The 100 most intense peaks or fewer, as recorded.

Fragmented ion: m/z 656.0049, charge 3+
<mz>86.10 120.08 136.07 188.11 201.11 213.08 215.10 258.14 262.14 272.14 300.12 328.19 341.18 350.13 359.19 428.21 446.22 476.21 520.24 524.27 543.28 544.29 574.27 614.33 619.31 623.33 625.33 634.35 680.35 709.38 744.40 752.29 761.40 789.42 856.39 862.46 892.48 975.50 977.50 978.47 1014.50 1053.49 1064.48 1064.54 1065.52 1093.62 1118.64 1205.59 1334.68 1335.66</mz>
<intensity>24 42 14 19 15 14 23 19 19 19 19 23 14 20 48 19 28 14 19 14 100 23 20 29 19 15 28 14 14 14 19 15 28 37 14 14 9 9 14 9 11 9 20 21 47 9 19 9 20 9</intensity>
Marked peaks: 86.10 [L/I immonium], 258.14 [b3], 262.14 [y2], 272.14 [y5++], 341.18 [y3-H2O], 350.13 [SDF internal], 359.19 [y3], 428.21 [y4-H2O], 446.22 [y4], 520.24 [b5], 543.28 [y5], 544.29 [y5 isotope], 789.42 [b8], 1064.48 [y10], 1205.59 [b12], 1334.68 [b13-H2O]
Best hit: GLSDFLGVISDTFAPSPDK, probability 99%
Mods: none | Chemical formula: C89H136N20O30 | Error: +10.0 ppm | Intensity explained: 42% | Cleavages seen: 9 of 18 | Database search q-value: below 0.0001 | Taxon: Homo sapiens | Precursor neutral mass: 1964.993 Da | Residues whose order the peaks leave open: G1-S3, D4-F5, L6-V8, S10-T12, F13-A14, D18-K19

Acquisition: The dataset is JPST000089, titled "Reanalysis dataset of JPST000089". Sample organism: Homo sapiens. Recorded for this sample: strain: TIG-120; material: dermal fibroblast cells. Proteolysis: trypsin. Mass spectrometer: TripleTOF 5600.